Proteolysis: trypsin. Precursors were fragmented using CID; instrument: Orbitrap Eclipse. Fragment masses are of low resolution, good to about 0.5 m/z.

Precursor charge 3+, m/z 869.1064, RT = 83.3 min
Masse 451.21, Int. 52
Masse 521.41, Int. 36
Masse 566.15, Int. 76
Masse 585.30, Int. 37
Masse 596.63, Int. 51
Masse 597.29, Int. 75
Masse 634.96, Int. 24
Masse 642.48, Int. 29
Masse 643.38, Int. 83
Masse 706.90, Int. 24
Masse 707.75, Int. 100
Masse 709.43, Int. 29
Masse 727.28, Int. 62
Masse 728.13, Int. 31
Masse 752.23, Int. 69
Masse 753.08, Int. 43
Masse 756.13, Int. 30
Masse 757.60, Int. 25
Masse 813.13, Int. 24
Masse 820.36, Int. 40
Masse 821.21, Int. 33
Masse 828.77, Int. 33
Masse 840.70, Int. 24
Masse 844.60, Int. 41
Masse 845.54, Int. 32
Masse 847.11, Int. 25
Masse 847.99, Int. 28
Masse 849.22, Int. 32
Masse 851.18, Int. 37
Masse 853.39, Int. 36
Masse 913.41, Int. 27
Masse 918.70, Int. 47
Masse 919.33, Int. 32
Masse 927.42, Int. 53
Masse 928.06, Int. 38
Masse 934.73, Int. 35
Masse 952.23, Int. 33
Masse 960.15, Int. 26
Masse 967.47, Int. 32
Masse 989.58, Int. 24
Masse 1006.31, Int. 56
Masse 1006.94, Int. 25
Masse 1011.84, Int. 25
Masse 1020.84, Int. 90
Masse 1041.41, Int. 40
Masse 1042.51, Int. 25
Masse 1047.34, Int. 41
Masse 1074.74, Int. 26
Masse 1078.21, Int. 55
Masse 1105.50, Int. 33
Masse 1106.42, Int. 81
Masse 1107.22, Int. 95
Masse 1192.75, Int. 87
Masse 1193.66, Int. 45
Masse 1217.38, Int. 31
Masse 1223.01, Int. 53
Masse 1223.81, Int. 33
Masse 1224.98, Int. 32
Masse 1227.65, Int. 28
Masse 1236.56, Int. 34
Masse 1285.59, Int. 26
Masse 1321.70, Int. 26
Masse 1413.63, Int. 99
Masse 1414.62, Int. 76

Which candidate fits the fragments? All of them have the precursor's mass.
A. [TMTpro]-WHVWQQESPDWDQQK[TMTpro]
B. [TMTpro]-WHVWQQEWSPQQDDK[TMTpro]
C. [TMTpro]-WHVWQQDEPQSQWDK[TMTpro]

Candidate C: [TMTpro]-WHVWQQDEPQSQWDK[TMTpro]. Totals of matched b and y ions: 10 for A, 11 for B and 22 for C.

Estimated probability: 99%
Marked peaks: 451.21 -> y(1) +K[TMTpro], 566.15 -> y(2) +D, 752.23 -> y(3) +W, 967.47 -> y(5) +SQ, 597.29 -> y(7)++ +PQ, 1321.70 -> y(8) +E, 847.11 -> y(11)++ +QQD, 989.58 -> y(13)++ +VW, 727.28 -> b(3) +[TMTpro]-WHV, 913.41 -> b(4) +W, 1041.41 -> b(5) +Q, 521.41 -> b(5)++, 585.30 -> b(6)++ +Q, 642.48 -> b(7)++ +D, 1413.63 -> b(8) +E, 707.75 -> b(8)++, 756.13 -> b(9)++ +P, 820.36 -> b(10)++ +Q, 927.42 -> b(12)++ +SQ, 1020.84 -> b(13)++ +W, 1078.21 -> b(14)++ +D, 1011.84 -> b(13)-NH3++ or b(13)-H2O++, 728.13 -> b(3) M+1, 753.08 -> y(3) M+1, 1042.51 -> b(5) M+1, 1414.62 -> b(8) M+1